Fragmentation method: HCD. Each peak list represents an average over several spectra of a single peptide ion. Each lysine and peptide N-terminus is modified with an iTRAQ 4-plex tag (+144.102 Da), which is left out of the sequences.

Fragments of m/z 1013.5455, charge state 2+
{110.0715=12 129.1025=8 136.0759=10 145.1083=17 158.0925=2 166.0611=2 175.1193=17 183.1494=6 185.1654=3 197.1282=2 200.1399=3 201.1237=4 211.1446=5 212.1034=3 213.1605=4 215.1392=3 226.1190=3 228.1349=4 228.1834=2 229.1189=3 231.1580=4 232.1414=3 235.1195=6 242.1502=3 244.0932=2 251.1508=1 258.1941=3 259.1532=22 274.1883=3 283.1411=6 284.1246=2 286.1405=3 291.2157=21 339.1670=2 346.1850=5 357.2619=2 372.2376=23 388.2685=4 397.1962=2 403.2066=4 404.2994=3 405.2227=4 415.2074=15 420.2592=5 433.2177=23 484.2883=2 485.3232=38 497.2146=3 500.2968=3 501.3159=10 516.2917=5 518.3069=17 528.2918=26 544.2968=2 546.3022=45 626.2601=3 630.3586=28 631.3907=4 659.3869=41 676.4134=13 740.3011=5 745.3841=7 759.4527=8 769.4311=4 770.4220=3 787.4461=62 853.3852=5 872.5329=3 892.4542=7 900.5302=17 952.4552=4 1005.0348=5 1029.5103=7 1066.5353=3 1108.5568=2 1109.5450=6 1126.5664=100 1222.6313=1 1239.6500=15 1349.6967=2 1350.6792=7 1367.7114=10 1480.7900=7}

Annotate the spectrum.
175.1193 = y1, 274.1883 = y2, 501.3159 = y4, 630.3586 = y5, 745.3841 = y6, 892.4542 = y7, 1029.5103 = y8, 1126.5664 = y9, 1239.6500 = y10, 1367.7114 = y11, 1480.7900 = y12, 259.1532 = b1, 346.1850 = b2, 433.2177 = b3, 546.3022 = b4, 659.3869 = b5, 787.4461 = b6, 900.5302 = b7, 158.0925 = y1-NH3, 484.2883 = y4-NH3, 1108.5568 = y9-H2O, 1109.5450 = y9-NH3, 1222.6313 = y10-NH3, 1349.6967 = y11-H2O, 1350.6792 = y11-NH3, 415.2074 = b3-H2O, 528.2918 = b4-H2O, 769.4311 = b6-H2O, 770.4220 = b6-NH3, 231.1580 = a1, 405.2227 = a3, 518.3069 = a4, 631.3907 = a5, 759.4527 = a6, 872.5329 = a7, 1005.0348 = parent-NH3++, 183.1494 = int. IP-CO, 185.1654 = int. IV-CO, 200.1399 = int. NI-CO, 201.1237 = int. SL, 211.1446 = int. IP, 213.1605 = int. IV, 228.1349 = int. NI, 235.1195 = int. PH, 242.1502 = int. LQ, 244.0932 = int. EN, 497.2146 = int. PHFD, 626.2601 = int. PHFDE, 740.3011 = int. PHFDEN, 110.0715 = imm H, 145.1083 = whole tag

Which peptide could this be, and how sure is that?
1) NSSLLQIPHFDENIVR (99%)

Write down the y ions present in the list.
y1, y2, y4, y5, y6, y7, y8, y9, y10, y11 and y12.

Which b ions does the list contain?
b1, b2, b3, b4, b5, b6 and b7.

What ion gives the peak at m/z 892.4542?
Identity of m/z 892.4542: y7 - the last 7 residues (FDENIVR), charge 1+.